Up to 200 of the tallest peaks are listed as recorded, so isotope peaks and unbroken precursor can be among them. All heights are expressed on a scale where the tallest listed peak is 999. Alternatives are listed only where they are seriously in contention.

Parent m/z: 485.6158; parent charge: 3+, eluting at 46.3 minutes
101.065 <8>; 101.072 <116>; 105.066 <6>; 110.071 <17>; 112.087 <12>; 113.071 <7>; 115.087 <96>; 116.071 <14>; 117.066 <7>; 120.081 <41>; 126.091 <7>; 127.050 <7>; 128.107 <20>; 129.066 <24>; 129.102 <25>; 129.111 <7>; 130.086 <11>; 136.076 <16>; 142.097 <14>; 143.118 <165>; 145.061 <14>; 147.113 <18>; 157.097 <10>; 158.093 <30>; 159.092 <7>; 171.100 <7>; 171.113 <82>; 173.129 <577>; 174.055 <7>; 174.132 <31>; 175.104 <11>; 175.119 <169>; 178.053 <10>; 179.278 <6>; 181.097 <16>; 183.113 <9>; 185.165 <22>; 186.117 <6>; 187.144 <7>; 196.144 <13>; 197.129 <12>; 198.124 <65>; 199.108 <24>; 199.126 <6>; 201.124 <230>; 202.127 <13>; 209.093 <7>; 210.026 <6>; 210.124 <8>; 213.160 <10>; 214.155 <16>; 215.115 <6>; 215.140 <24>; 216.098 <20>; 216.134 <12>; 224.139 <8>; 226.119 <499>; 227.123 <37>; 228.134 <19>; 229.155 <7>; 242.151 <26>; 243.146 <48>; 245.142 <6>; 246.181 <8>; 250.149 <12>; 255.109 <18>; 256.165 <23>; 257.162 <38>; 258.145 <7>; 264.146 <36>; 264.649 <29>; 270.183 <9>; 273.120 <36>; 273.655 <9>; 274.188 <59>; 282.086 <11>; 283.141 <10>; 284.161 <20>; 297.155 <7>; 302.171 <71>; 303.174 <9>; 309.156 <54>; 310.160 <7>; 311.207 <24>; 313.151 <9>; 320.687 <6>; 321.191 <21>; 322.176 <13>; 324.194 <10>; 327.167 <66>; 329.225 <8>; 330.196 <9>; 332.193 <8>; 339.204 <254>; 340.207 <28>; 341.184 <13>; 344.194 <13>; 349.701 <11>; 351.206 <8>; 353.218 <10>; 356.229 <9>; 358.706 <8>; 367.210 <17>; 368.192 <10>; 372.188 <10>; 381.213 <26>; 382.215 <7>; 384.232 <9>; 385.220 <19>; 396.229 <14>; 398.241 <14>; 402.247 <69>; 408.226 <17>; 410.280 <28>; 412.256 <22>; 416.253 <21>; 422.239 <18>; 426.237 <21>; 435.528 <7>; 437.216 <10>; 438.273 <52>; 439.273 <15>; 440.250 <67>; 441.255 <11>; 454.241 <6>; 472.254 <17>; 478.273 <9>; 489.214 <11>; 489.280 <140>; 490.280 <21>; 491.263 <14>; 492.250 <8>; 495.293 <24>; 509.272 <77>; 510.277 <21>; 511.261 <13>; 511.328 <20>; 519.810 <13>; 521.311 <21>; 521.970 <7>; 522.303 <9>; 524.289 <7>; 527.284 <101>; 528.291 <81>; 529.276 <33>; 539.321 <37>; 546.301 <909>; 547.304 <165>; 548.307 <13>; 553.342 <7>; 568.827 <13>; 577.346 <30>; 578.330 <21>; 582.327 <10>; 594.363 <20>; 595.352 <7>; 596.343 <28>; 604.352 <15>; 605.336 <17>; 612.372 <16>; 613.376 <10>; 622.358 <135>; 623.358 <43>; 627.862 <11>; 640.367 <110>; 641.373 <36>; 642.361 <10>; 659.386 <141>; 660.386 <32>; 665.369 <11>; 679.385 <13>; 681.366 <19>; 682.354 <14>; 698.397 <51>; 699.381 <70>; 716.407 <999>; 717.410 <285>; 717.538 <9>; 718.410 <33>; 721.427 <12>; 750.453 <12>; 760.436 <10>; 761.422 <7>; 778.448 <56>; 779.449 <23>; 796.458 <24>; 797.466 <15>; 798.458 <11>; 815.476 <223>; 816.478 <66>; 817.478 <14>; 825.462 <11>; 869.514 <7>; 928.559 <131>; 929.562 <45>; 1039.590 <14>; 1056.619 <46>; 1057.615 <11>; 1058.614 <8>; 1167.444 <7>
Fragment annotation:
716.407  y7+
546.301  y5+
173.129  a2+
226.119  PQ internal
717.410  y7+ M+1
339.204  PQL internal
201.124  b2+
815.476  y8+
175.119  y1+
143.118  GL-CO internal
547.304  y5+ M+1
659.386  y6+
489.280  y4+
622.358  b6-H2O+
928.559  y9+
101.072  imm Q
640.367  b6+
527.284  b5+
171.113  GL internal
509.272  b5-H2O+
302.171  b3+
699.381  y7-NH3+
402.247  y3+
440.250  LTPQ internal
816.478  y8+ M+1
327.167  TPQ internal
198.124  PQ-CO internal
274.188  y2+
778.448  b8-H2O+
309.156  TPQ-H2O internal
438.273  PQLV internal
698.397  y7-H2O+
1056.619  y10+
929.562  y9+ M+1
623.358  b6-H2O+ M+1
257.162  y2-NH3+
227.123  PQ internal M+1
641.373  b6+ M+1
273.120  GSQ internal
529.276  y5-NH3+
718.410  y7+ M+2
660.386  y6+ M+1
174.132  a2+ M+1
158.093  y1-NH3+
577.346  y11++
340.207  PQL internal M+1
381.213  b4-H2O+
242.151  QL internal
129.102  VG-CO internal
796.458  b8+
215.140  LT internal
495.293  PQLVG internal
199.108  TP internal
779.449  b8-H2O+ M+1
185.165  LV-CO internal
321.191  y6-H2O++
510.277  b5-H2O+ M+1
490.280  y4+ M+1
216.098  SQ internal
284.161  b3-H2O+
385.220  y3-NH3+
228.134  QV internal
255.109  GSQ-H2O internal
472.254  y4-NH3+
181.097  TP-H2O internal
214.155  QL-CO internal
612.372  a6+
439.273  PQLV internal M+1
797.466  b8+ M+1
1039.590  y10-NH3+
145.061  GS internal
398.241  QLVG internal
817.478  y8+ M+2
202.127  b2+ M+1
548.307  y5+ M+2
519.810  y10-H2O++
568.827  y11-NH3++
112.087  imm R-NH3
721.427  b7-H2O+
197.129  LT-H2O internal
441.255  LTPQ internal M+1
1057.615  y10+ M+1
349.701  y7-H2O++
627.862  y12++
372.188  GSQV internal
613.376  a6+ M+1
157.097  VG internal
642.361  y6-NH3+
213.160  LV internal
330.196  y6++
273.655  y5++
183.113  b2-H2O+
303.174  b3+ M+1
270.183  LVG internal
358.706  y7++
1058.614  y10+ M+2
382.215  b4-H2O+ M+1
117.066  GS-CO internal
258.145  LGS internal
310.160  TPQ-H2O internal M+1
127.050  GS-H2O internal
187.144  LT-CO internal
245.142  y4++
199.126  PQ-CO internal M+1
First choice: SLTPQLVGLGSQVR, near certain
Mods: none; Chemical formula: C63H111N19O20; Explained intensity: 84%; Bond coverage: 12 of 13; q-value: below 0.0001; From protein: D-isomer specific 2-hydroxyacid dehydrogenase NAD-binding domain-containing protein (FUG_LOCUS477726, A0A4E9EI53); Location: 203-216; Taxon: Gibberella zeae; Precursor neutral mass: 1453.826 Da; Order taken from the database: S1-L2

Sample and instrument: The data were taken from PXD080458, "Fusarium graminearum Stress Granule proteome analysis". The sample was obtained from Fusarium graminearum. Conditions of this sample: extract: stress granule-enriched fraction. Digest: trypsin. The instrument used was Q Exactive.